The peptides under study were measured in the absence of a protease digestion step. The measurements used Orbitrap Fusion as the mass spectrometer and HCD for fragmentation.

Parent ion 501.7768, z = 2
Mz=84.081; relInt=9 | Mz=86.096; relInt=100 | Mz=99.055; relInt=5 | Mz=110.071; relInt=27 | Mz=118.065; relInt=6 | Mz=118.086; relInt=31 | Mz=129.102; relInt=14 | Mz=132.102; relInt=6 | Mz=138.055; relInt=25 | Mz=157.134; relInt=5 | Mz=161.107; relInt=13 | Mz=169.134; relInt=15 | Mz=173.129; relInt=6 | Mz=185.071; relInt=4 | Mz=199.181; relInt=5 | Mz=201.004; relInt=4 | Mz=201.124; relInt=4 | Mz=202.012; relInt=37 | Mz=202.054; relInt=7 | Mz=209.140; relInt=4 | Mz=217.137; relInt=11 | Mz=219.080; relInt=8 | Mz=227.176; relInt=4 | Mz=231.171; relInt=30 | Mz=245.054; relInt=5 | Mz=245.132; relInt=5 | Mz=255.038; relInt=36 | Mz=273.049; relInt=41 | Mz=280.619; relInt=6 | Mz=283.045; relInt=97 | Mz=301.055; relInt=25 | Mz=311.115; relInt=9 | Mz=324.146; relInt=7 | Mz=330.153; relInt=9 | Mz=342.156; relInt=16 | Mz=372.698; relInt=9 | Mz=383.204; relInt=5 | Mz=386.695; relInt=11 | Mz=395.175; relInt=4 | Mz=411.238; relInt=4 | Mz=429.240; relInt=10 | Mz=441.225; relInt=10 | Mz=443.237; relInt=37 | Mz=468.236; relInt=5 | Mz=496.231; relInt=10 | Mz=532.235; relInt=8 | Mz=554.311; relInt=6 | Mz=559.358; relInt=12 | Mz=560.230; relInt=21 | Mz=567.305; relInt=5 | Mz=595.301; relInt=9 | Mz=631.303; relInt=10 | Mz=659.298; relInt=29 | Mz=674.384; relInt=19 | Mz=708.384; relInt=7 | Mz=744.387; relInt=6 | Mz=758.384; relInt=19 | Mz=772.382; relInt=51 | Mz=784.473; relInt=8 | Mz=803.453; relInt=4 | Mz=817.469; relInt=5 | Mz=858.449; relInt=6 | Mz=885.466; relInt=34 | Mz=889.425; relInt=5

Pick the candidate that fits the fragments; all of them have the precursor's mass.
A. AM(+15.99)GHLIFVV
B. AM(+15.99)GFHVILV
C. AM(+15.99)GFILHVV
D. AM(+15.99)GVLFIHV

B, i.e. AM(+15.99)GFHVILV. For the b and y ions, the match counts are 5 for A, 12 for B, 5 for C and 5 for D.

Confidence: confident
Fragment ions: 86.096 is immonium L/I | 772.382 is b7 | 443.237 is b8++ | 885.466 is b8 | 118.086 is y1 | 231.171 is y2 | 659.298 is b6 | 110.071 is immonium H | 560.230 is b5 | 342.156 is int(GFH) | 386.695 is b7++ | 631.303 is a6 | 441.225 is int(GFHV) | 496.231 is b5-CH4SO | 595.301 is b6-CH4SO | 330.153 is b6++ | 784.473 is y7 | 219.080 is b2 | 532.235 is a5 | 708.384 is b7-CH4SO | 744.387 is a7 | 280.619 is b5++ | 199.181 is int(IL-CO) | 227.176 is int(IL)